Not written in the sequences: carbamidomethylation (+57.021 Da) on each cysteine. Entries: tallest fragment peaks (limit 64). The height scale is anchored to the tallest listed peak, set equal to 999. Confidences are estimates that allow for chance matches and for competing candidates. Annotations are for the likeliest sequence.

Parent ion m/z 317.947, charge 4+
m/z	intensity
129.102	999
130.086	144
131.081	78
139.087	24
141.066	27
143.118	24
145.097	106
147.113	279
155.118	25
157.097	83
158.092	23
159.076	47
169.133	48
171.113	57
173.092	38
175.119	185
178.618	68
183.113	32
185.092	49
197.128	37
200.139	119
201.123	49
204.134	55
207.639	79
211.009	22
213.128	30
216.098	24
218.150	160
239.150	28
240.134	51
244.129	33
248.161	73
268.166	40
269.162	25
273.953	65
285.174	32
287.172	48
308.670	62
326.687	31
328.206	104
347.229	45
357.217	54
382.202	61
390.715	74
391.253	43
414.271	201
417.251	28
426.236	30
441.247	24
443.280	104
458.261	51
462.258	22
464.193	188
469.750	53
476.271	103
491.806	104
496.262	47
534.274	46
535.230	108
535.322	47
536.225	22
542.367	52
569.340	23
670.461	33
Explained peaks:
* 129.102 = y1-H2O
* 130.086 = y1-NH3
* 147.113 = y1
* 183.113 = b2-NH3
* 200.139 = b2
* 201.123 = y2-NH3
* 207.639 = y4^2
* 218.150 = y2
* 268.166 = y10^4
* 269.162 = b3-H2O
* 287.172 = b3
* 328.206 = y9^3
* 357.217 = y10^3
* 391.253 = y7-NH3^2
* 414.271 = y4
* 441.247 = int PSQK
* 443.280 = y8^2
* 491.806 = y9^2
* 535.322 = y10^2
* 542.367 = y5
* 569.340 = int PSQKK
* 670.461 = y6
Sequences that fit:
1) AKSPSQKKPVAK (prob. 99%)
PTMs: none
Formula: C56H101N17O16
Calculated monoisotopic mass: 1267.7612 Da
Intensity explained: 55%
Bond coverage: 8 of 11
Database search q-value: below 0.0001
Order taken from the database: A1-K2, S5-Q6, P9-V10

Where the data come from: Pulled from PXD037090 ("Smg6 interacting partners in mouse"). In terms of species, the sample is from Mus musculus. Recorded for this sample: material: chromatoid body from testis; genotype: Smg6 germ-cell conditional knockout (Ngn3-Cre); extract: DDX4 immunoprecipitation (chromatoid body isolation). Enzymatic digestion was performed using trypsin. Instrument = LTQ Orbitrap Elite; fragmentation = HCD.